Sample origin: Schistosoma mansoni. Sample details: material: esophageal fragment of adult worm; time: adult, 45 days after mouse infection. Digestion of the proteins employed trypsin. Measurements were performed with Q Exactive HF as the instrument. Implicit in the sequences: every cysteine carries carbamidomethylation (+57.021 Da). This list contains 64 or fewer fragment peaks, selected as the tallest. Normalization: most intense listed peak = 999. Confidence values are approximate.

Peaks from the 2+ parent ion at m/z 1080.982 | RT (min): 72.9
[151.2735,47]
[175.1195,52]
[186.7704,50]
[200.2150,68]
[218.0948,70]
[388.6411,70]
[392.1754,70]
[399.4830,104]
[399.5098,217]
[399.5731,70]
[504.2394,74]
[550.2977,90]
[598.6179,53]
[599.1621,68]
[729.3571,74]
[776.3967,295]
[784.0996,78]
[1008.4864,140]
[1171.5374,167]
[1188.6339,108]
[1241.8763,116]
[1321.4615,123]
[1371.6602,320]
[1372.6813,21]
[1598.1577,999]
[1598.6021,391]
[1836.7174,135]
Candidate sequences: {"SIEEDSETVYMTPEDFLR": "90%"}
Mods: none; Chemical formula: C93H141N21O36S; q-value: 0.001; Protein: Calcium binding atopy-related autoantigen (G4VPR2); Organism: Schistosoma mansoni; Measured neutral mass: 2159.949 Da; Residues the ladder does not order: S1-E7, T8-V9, M11-T12, P13-E14, D15-L17
Fragment matches:
ion	m/z
y11	1371.6602
y6	776.3967
y9	1171.5374
y8	1008.4864
y4	550.2977
y1	175.1195